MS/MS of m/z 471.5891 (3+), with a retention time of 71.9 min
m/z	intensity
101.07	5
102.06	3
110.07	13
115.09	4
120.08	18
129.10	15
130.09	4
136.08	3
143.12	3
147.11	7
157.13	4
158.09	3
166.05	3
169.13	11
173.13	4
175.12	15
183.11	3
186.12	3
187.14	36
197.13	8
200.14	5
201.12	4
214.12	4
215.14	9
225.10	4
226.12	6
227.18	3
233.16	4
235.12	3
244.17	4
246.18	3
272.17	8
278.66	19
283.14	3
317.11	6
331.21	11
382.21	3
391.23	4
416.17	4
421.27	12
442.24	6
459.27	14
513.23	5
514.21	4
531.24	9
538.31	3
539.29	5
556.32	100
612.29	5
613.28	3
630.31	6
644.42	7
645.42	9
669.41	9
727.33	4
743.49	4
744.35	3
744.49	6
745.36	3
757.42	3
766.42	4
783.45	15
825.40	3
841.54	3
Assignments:
175.12,y(1)
331.21,y(3)
459.27,y(4)
556.32,y(5)
278.66,y(5)^2
669.41,y(6)
783.45,y(7)
215.14,b(2)
531.24,b(5)
630.31,b(6)
744.35,b(7)
158.09,y(1)-17
442.24,y(4)-17
539.29,y(5)-17
766.42,y(7)-17
197.13,b(2)-18
513.23,b(5)-18
514.21,b(5)-17
612.29,b(6)-18
613.28,b(6)-17
727.33,b(7)-17
187.14,a(2)
173.13,LS-28 internal
183.11,LS-18 internal
186.12,NV-28 internal
201.12,LS internal
214.12,NV internal
226.12,PQ internal
283.14,PQG internal
317.11,SDN internal
382.21,PQGV internal
416.17,SDNV internal
101.07,imm Q
Candidates:
- TLSDNVNLPQGVR (almost certain, 99%)
Calculated mass: 1411.7419 Da; Precursor mass error: +2.5 ppm; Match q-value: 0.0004; From protein: Serine/threonine-protein kinase DCLK1 (Dclk1, Q9JLM8); Protein positions: 94-106; Precursor neutral mass: 1411.745 Da; Stretches of unproven order: T1-L2, S3-N5, G11-V12

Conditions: Sample organism: Mus musculus. Sample details: material: whole brain; genotype: microglia-specific Grb2 knockout (Cx3cr1-Cre Grb2 fl/fl); health: hydrocephalus. Proteolytic enzyme: trypsin. Run on Q Exactive Plus, fragmented with HCD.